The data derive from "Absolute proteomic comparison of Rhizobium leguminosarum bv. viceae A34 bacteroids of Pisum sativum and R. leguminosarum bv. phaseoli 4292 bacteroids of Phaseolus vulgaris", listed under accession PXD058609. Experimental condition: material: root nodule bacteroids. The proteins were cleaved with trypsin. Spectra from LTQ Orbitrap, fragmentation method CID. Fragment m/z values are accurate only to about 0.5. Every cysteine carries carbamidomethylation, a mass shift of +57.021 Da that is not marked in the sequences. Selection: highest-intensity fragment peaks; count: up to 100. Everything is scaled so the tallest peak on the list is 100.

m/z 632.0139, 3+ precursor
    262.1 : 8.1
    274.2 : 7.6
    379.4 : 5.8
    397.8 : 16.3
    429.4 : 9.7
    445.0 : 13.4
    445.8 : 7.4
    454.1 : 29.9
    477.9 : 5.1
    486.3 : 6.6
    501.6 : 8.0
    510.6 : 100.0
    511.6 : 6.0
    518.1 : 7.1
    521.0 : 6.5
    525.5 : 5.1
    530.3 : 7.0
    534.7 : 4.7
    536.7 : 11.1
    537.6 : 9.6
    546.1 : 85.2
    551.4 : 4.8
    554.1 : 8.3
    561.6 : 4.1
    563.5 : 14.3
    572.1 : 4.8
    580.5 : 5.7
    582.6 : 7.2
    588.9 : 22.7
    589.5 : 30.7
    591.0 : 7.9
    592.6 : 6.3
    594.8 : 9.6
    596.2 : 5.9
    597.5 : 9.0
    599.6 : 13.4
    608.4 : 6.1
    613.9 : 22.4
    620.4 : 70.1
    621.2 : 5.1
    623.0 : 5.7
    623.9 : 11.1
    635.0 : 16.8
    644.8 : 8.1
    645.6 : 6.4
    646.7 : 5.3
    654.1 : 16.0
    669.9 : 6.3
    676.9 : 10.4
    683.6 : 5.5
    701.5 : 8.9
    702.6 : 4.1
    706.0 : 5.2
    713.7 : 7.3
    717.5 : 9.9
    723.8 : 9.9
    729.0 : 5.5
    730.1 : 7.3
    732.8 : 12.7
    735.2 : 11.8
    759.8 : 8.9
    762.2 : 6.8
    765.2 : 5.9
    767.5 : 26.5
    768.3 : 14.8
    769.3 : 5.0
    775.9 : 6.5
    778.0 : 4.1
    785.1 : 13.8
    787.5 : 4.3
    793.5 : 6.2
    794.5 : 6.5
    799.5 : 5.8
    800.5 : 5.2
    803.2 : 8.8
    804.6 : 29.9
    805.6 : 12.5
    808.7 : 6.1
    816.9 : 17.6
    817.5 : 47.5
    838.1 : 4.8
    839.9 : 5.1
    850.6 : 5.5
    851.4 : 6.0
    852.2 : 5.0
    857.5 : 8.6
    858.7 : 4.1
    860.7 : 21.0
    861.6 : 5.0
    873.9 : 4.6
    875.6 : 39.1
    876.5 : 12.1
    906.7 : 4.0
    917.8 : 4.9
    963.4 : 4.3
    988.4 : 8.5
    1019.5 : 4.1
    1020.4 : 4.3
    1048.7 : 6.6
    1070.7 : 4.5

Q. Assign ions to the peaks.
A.
262.1 y2 +SR
717.5 y6
804.6 y7 +S
875.6 y8 +A
988.4 y9 +I
793.5 b6
1019.5 b8 +LI
510.6 b8 2+
546.1 b9 2+ +A
654.1 b11 2+ +SE
767.5 b13 2+ +NI
816.9 b14 2+ +V
860.7 b15 2+ +S
429.4 y8-H2O 2+
589.5 b10 2+ or y15 3+
876.5 y8 isotope

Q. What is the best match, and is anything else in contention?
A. QRHEIELIASENIVSR
Conf.: 0.99
Close rivals: none close

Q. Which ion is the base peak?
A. The peak at m/z 510.6 comes from b8 2+, that is, the first 8 residues (QRHEIELI), charge 2+.

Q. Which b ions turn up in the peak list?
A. b6, b8, b9, b11, b13, b14 and b15.

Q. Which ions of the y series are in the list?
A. y2, y6, y7, y8 and y9.

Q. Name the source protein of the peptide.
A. Serine hydroxymethyltransferase (glyA, A0A4R0BMV4, Rhizobium leguminosarum), residues 32 to 47.